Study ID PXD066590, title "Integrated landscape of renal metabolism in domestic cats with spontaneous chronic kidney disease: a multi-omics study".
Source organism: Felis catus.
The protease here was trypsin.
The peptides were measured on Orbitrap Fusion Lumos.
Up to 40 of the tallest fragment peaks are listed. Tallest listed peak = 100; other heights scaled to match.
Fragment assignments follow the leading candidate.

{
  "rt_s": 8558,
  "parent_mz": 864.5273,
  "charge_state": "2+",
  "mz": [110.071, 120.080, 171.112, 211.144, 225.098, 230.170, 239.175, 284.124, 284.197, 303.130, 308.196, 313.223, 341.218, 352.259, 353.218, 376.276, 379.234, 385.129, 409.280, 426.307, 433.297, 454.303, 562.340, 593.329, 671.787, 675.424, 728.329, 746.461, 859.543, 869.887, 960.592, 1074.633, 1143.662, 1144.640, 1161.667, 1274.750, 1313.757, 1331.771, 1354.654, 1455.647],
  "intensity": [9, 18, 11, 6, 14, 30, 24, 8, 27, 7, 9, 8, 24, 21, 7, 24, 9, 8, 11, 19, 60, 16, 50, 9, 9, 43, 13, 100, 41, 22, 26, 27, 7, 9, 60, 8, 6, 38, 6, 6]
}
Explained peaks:
376.276 y1 +K[+229.1629]
433.297 y2 +G
562.340 y3 +E
675.424 y4 +L
746.461 y5 +A
859.543 y6 +I
960.592 y7 +T
1074.633 y8 +N
1161.667 y9 +S
1274.750 y10 +L
1331.771 y11 +G
171.112 b2 +LG
284.197 b3 +L
454.303 b5 +LG
1143.662 y9-H2O
1144.640 y9-NH3
1313.757 y11-H2O
426.307 a5
303.130 int. SNT
341.218 int. GLLG
230.170 tag ion
Candidate peptides:
- LGLLGLSNTIALEGK[+229.1629] (99%)
Modifications: a TMT 6/10/11-plex tag on K15 | Molecular formula: C75[13C]4H139N18[15N]O23 | Precursor error: +0.3 ppm | Intensity explained: 74% | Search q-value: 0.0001 | Protein match: Hydroxysteroid 17-beta dehydrogenase 4 (HSD17B4, A0ABI7YI61) | Protein positions: 198-212 | Organism: Felis catus